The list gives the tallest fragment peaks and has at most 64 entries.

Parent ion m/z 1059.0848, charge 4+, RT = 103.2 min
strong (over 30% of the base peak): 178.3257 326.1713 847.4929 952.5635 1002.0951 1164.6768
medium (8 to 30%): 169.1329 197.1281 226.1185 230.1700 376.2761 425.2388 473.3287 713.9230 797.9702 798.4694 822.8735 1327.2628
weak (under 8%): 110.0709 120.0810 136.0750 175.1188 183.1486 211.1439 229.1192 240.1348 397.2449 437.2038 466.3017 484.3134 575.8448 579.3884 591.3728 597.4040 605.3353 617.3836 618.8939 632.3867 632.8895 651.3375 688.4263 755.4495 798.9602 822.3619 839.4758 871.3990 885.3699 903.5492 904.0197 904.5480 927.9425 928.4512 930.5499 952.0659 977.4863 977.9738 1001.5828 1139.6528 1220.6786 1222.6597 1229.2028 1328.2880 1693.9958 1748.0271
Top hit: LASVLLYSDYGIGEVPVEPLDVPLPSTIRPASPVAGSPK[TMT6plex] 90%
Modified residues: a TMT 6/10/11-plex tag on K39
Molecular formula: C192[13C]4H315N44[15N]O58
Precursor error: -2.0 ppm
Matched intensity: 63%
Cleavages seen: 16 of 38
From protein: Bifunctional coenzyme A synthase (COASY, Q13057)
Organism: Homo sapiens
Measured neutral mass: 4232.310 Da
Order taken from the database: L1-L5, Y7-S8, D9-V15, P16-V17, P19-D21, P23-L24, T27-R29, P30-V34, G36-S37
Fragment annotation: immonium Y at 136.0750, VP-CO internal at 169.1329, PL-CO internal at 183.1486, VP internal at 197.1281, PL internal at 211.1439, EV internal at 229.1192, intact tag at 230.1700, EVP internal at 326.1713, y1 at 376.2761, EVPV internal at 425.2388, b5-H2O at 466.3017, y2 at 473.3287, b5 at 484.3134, b6-H2O at 579.3884, b6 at 597.4040, y4 at 617.3836, PVEPLD internal at 651.3375, y5 at 688.4263, y13²⁺ at 755.4495, y14²⁺ at 798.9602, b8 at 847.4929, y17²⁺ at 952.5635, y18²⁺ at 1002.0951, y10 at 1139.6528, y21²⁺ at 1164.6768, y22-NH3²⁺ at 1220.6786, y22²⁺ at 1229.2028, y24²⁺ at 1327.2628, y15 at 1693.9958

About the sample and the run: Material from Homo sapiens was analysed. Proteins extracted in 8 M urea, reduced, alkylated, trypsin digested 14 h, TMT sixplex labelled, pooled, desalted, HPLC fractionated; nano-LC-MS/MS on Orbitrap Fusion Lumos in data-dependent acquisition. Peptides were generated by digestion with trypsin. Peptides were fragmented with HCD and the spectra were recorded on Orbitrap Fusion Lumos.